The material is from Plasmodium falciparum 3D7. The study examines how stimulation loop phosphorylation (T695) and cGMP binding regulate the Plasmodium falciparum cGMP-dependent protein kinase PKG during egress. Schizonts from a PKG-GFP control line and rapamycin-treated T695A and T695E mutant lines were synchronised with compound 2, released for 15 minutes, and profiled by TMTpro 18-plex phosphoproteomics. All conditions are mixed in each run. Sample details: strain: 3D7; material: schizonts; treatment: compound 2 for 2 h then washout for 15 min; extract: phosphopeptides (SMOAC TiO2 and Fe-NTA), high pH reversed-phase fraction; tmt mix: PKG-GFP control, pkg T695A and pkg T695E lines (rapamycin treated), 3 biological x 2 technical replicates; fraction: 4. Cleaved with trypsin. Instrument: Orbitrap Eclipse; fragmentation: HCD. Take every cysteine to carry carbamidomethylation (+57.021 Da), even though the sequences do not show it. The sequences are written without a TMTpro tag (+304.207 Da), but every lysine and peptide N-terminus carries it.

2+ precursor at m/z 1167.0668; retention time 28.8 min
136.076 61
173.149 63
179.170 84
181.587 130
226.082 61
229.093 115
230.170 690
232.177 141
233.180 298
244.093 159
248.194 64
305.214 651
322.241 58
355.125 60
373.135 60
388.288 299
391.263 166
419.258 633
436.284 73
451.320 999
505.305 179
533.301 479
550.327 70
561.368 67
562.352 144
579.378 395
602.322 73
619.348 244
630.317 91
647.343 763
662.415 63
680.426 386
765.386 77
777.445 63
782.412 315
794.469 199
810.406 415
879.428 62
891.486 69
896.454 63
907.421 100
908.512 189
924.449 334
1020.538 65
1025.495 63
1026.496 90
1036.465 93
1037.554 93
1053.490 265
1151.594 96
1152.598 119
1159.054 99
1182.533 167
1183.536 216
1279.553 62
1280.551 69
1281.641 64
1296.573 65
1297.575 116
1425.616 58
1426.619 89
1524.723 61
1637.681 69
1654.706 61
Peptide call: NNNYNEENENNTQK (confidence 99%)
Modified residues: only the fixed ones
Elemental formula: C83[13C]14H151N25[15N]4O37
Monoisotopic mass: 2332.1177 Da
Error: +0.6 ppm
Bond coverage: 13 of 13
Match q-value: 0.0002
From protein: Uncharacterized protein (PF3D7_0822900, Q8IB63)
Observed mass: 2332.119 Da
Order not shown by the fragments: none
Marked peaks:
136.076 61 Y immonium
173.149 63 ?
179.170 84 ?
181.587 130 ?
226.082 61 int. NE-H2O
229.093 115 int. NN
230.170 690 ?
232.177 141 ?
233.180 298 ?
244.093 159 int. NE
248.194 64 ?
305.214 651 cleaved tag
322.241 58 ?
355.125 60 int. NEE-H2O
373.135 60 int. NEE
388.288 299 ?
391.263 166 a1
419.258 633 b1
436.284 73 ?
451.320 999 y1
505.305 179 a2
533.301 479 b2
550.327 70 ?
561.368 67 y2-H2O
562.352 144 y2-NH3
579.378 395 y2
602.322 73 ?
619.348 244 a3
630.317 91 b3-NH3
647.343 763 b3
662.415 63 y3-H2O
680.426 386 y3
765.386 77 ?
777.445 63 y4-NH3
782.412 315 a4
794.469 199 y4
810.406 415 b4
879.428 62 ?
891.486 69 y5-NH3
896.454 63 a5
907.421 100 b5-NH3
908.512 189 y5
924.449 334 b5
1020.538 65 ?
1025.495 63 a6
1026.496 90 ?
1036.465 93 b6-NH3
1037.554 93 y6
1053.490 265 b6
1151.594 96 y7
1152.598 119 y7 isotope
1159.054 99 ?
1182.533 167 b7
1183.536 216 b7 isotope
1279.553 62 b8-NH3
1280.551 69 b8-NH3 isotope
1281.641 64 ?
1296.573 65 b8
1297.575 116 ?
1425.616 58 b9
1426.619 89 b9 isotope
1524.723 61 ?
1637.681 69 ?
1654.706 61 ?